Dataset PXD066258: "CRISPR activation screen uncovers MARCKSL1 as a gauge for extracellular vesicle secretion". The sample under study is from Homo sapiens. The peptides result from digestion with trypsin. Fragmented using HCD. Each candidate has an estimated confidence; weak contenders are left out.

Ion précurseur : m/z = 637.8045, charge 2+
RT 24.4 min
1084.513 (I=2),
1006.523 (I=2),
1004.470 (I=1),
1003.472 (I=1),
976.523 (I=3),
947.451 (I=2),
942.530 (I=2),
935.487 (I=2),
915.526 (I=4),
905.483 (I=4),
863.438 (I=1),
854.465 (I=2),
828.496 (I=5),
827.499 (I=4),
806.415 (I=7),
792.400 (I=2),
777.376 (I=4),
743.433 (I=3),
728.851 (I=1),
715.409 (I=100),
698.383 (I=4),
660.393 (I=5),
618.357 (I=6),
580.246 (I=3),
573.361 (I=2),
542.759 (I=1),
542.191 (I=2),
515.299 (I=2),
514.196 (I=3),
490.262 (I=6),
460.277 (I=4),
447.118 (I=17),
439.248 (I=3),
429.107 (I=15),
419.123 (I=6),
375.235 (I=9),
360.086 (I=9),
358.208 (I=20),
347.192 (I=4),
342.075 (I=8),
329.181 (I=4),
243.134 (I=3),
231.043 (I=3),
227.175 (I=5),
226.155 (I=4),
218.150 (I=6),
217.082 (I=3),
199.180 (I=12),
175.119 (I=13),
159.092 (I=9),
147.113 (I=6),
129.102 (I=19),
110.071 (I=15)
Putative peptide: C(+39.99)SESIPKDSLR, 75%
Observed mass: 1273.594 Da
Ion assignments: 175.12 y1 | 217.08 int SE | 226.16 int PK | 231.04 b2 | 342.08 b3-H2O | 358.21 y6++ | 360.09 b3 | 375.24 y3 | 419.12 a4 | 429.11 b4-H2O | 447.12 b4 | 490.26 y4 | 542.19 b5-H2O | 618.36 y5 | 698.38 y6-NH3 | 715.41 y6 | 828.50 y7 | 915.53 y8